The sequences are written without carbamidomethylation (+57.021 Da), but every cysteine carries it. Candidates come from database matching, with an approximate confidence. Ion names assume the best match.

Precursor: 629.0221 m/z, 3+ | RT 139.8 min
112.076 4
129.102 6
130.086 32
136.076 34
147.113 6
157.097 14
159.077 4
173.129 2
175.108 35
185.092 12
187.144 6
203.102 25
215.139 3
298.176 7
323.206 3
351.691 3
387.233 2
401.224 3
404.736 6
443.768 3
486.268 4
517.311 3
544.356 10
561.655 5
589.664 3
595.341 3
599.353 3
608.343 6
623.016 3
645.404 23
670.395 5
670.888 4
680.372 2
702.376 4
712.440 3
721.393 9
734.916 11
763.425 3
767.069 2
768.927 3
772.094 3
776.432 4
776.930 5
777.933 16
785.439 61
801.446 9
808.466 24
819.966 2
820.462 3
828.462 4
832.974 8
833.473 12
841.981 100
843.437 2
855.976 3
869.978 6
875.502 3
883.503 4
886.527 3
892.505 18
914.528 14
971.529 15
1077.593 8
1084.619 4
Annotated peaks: 841.98 [y_14^2]; 785.44 [y_13^2]; 175.11 [a_2]; 136.08 [imm. Y]; 130.09 [y_1-17]; 203.10 [b_2]; 808.47 [y_7]; 645.40 [y_6]; 892.51 [y_15^2]; 971.53 [y_8]; 914.53 [b_8]; 185.09 [b_2-18]; 833.47 [y_14-17^2]; 734.92 [y_12^2]; 544.36 [y_5]; 801.45 [b_7]; 1077.59 [b_9]; 832.97 [y_14-18^2]; 298.18 [b_3-18]; 404.74 [y_7^2]; 147.11 [y_1]; 869.98 [b_15^2]; 129.10 [y_1-18]; 187.14 [TL-28 internal]; 776.93 [y_13-17^2]; 561.66 [y_14^3]; 670.40 [y_11^2]; 776.43 [y_13-18^2]; 486.27 [y_8^2]; 159.08 [TG internal]; 883.50 [y_15-18^2]; 1084.62 [y_9]; 702.38 [b_6]; 323.21 [y_6^2]; 595.34 [y_15^3]; 351.69 [b_6^2]; 401.22 [b_7^2]; 215.14 [TL internal]; 623.02 [parent-18^3]
Candidates:
1. TTLTERVLYYTGRIAK: 99%
Mods: none
Molecular formula: C85H141N23O25
Calculated mass: 1884.0469 Da
Matched intensity: 84%

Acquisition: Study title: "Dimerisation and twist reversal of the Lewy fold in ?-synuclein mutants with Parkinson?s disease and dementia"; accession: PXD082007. The sample was prepared from Homo sapiens. Experimental condition: material: brain; extract: sarkosyl-insoluble fraction; method: label-free LC-MS/MS, Q Exactive Plus. The peptides come from proteins digested with trypsin. Fragmentation method: HCD.